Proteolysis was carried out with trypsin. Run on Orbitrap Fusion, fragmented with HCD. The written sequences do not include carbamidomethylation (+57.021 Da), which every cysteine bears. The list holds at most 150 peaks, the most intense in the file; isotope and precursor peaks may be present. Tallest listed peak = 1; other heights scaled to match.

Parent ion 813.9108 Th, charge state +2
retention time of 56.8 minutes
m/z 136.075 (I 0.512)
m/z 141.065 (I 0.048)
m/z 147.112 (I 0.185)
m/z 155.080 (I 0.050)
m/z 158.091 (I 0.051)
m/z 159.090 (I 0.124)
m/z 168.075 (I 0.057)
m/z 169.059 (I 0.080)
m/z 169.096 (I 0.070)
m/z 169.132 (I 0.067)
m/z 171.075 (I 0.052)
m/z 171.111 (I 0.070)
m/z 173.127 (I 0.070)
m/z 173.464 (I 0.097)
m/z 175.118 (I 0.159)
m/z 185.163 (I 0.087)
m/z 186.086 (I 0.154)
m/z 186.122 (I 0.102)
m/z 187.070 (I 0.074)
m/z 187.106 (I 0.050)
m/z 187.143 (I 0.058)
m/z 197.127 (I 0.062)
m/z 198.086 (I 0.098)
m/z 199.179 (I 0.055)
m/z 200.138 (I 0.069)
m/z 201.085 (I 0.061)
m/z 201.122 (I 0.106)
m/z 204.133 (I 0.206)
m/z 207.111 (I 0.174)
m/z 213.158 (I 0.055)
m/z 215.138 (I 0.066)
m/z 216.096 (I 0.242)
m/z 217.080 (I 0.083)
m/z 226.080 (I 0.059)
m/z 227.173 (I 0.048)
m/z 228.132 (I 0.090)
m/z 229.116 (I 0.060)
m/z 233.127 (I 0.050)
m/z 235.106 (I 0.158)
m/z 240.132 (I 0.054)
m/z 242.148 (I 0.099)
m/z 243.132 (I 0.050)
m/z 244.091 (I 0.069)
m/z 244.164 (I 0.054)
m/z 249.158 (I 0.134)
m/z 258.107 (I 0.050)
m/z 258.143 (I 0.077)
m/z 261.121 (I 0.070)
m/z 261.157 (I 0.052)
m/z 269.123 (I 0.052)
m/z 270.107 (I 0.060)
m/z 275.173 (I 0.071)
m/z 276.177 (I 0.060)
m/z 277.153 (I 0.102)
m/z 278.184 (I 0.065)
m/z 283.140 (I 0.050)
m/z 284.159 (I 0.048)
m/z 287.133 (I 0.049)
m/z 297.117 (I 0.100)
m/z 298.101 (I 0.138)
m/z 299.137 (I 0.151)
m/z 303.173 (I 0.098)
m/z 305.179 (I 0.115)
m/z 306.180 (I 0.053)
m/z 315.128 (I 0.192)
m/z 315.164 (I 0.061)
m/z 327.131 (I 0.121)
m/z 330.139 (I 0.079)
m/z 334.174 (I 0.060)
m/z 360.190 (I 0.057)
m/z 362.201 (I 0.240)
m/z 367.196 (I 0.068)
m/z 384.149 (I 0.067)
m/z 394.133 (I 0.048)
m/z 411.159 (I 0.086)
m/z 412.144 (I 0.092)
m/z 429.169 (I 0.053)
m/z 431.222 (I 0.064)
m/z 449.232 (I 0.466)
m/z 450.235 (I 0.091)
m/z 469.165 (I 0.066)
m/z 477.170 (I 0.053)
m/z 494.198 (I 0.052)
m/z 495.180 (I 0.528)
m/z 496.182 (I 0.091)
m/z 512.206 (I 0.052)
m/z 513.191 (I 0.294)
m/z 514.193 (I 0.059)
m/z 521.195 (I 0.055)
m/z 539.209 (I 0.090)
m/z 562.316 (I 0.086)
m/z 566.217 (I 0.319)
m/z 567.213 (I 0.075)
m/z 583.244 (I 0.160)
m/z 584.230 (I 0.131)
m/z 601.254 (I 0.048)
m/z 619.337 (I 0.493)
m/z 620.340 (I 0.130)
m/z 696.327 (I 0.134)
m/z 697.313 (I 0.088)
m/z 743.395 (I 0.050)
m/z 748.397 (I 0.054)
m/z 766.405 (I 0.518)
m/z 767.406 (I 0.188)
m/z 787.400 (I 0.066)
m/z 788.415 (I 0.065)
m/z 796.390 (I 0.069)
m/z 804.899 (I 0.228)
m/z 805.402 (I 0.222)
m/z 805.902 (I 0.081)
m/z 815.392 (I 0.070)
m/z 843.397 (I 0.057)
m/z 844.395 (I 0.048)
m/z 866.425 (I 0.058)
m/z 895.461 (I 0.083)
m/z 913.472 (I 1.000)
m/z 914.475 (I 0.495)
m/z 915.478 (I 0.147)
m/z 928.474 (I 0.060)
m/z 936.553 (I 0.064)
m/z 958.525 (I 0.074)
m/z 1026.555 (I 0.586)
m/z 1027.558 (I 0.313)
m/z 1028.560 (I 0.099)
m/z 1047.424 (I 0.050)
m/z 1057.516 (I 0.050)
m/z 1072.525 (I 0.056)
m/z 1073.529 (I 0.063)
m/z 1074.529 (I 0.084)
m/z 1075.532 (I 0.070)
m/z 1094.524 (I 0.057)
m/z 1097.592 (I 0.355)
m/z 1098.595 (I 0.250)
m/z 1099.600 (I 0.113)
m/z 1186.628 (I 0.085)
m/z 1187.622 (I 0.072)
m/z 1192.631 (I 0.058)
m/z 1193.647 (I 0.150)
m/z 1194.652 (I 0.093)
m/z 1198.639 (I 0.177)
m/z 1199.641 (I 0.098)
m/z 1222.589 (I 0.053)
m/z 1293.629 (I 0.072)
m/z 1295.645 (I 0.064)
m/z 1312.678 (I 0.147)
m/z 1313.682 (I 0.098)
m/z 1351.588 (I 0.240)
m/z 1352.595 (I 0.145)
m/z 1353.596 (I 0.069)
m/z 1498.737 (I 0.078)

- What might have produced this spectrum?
  - QGENTAIFFGLSGTGK (prob. 0.99)

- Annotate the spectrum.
  - 147.11: y1
- 158.09: a2
- 168.08: b2-18
- 169.06: b2-17
- 171.11: internal GL
- 173.13: internal LS-28
- 186.09: b2
- 186.12: y2-18
- 187.07: internal GE
- 187.11: y2-17
- 198.09: internal NT-18
- 201.12: internal LS
- 204.13: y2
- 216.10: internal NT
- 226.08: internal EN-18
- 240.13: internal GLS-18
- 244.09: internal EN
- 258.14: internal GLS
- 261.16: internal IF
- 287.13: a3
- 297.12: b3-18
- 298.10: b3-17
- 305.18: y3
- 306.18: y3 isotope
- 315.13: b3
- 315.16: internal GLSG
- 362.20: y4
- 411.16: b4-18
- 412.14: b4-17
- 429.17: b4
- 431.22: y5-18
- 449.23: y5
- 450.24: y5 isotope
- 512.21: b5-18
- 513.19: b5-17
- 514.19: b5-17 isotope
- 562.32: y6
- 583.24: b6-18
- 584.23: b6-17
- 601.25: b6
- 619.34: y7
- 620.34: y7 isotope
- 696.33: b7-18
- 697.31: b7-17
- 748.40: y8-18
- 766.41: y8
- 767.41: y8 isotope
- 804.90: parent-18^2+
- 805.40: parent-18^2+ isotope
- 805.90: parent-18^2+ 2nd isotope
- 843.40: b8-18
- 844.40: b8-18 isotope
- 895.46: y9-18
- 913.47: y9
- 914.48: y9 isotope
- 915.48: y9 2nd isotope
- 1026.56: y10
- 1027.56: y10 isotope
- 1028.56: y10 2nd isotope
- 1097.59: y11
- 1098.60: y11 isotope
- 1099.60: y11 2nd isotope
- 1198.64: y12
- 1199.64: y12 isotope
- 1295.65: y13-17
- 1312.68: y13
- 1313.68: y13 isotope
- 1498.74: y15